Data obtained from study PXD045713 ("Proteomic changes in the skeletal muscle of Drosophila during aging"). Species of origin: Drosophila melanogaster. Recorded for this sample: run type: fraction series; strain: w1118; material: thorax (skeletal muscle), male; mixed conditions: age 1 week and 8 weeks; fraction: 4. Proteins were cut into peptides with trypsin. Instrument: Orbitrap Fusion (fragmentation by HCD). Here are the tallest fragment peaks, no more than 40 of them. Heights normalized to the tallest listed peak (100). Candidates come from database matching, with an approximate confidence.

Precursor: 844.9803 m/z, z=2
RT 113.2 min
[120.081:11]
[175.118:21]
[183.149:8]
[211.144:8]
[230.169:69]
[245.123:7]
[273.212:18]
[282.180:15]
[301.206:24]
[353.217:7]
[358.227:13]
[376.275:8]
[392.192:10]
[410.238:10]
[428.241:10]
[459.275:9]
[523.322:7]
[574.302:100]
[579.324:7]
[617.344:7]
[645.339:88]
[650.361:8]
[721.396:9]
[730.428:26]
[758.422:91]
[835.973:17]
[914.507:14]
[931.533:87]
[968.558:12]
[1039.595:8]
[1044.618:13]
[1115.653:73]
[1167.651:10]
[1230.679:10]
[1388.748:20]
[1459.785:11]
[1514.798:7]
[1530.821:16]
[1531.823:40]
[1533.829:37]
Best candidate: (tmt)-AGTDAIPLAAGLFSR
Conf.: confident
Elemental formula: C73[13C]4H126N19[15N]O22; Calculated mass: 1687.9460 Da; Matched intensity: 87%; Bond coverage: 11 of 14; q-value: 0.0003; Source protein: Inositol polyphosphate 5-phosphatase E (INPP5E, Q9VTW2); Observed mass: 1687.946 Da; Stretches of unproven order: P7-L8, L12-S14
Annotated peaks: imm F at 120.081, y1+ at 175.118, int IP-CO at 183.149, int IP at 211.144, cleaved tag at 230.169, y2-NH3+ at 245.123, a1+ at 273.212, int AIP at 282.180, b1+ at 301.206, int PLAA at 353.217, b2+ at 358.227, y3-NH3+ at 392.192, int PLAAG at 410.238, b3+ at 459.275, int PLAAGL at 523.322, b4+ at 574.302, y5+ at 579.324, a5+ at 617.344, b5+ at 645.339, y6+ at 650.361, y7+ at 721.396, a6+ at 730.428, b6+ at 758.422, parent-H2O++ at 835.973, y9-NH3+ at 914.507, y9+ at 931.533, b8+ at 968.558, b9+ at 1039.595, y10+ at 1044.618, y11+ at 1115.653, b11+ at 1167.651, y12+ at 1230.679, y14+ at 1388.748